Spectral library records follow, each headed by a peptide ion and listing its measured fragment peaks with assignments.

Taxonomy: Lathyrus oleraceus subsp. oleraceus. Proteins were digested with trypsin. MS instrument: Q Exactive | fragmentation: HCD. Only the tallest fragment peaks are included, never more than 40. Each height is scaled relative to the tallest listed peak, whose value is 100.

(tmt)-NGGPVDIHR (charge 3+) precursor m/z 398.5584
(458.256, 100) (b3)
(401.234, 36) (b2)
(175.119, 31) (y1)
(110.072, 23) (immonium H)
(540.289, 17) (y4)
(430.261, 17) (a3)
(425.262, 17) (y3)
(344.213, 15) (b1)
(312.177, 13) (y2)
(230.170, 11) (intact tag)
(295.151, 9) (y2-NH3)
(639.357, 6) (y5)
(169.133, 5)
(158.092, 5) (y1-NH3)
(373.240, 5) (a2)
(252.145, 4)
(277.141, 4)
(251.150, 4) (internal IH)
(769.407, 3) (b6)
(156.077, 3)
(156.593, 3) (y2++)
(166.061, 3)
(441.230, 3) (b3-NH3)
(366.177, 3) (internal DIH)
(316.217, 3) (a1)
(278.125, 3)
(155.093, 3)
(201.122, 3)
(414.266, 3)
(457.253, 3)
(229.632, 3)
(348.167, 2)
(626.382, 2)
(112.087, 2) (immonium R-NH3)
(376.275, 2)
(213.135, 2) (y3++)
(180.088, 2)
(294.167, 2) (y2-H2O)
(116.071, 2)
(408.235, 2) (y3-NH3)
Assignment confidence: 99%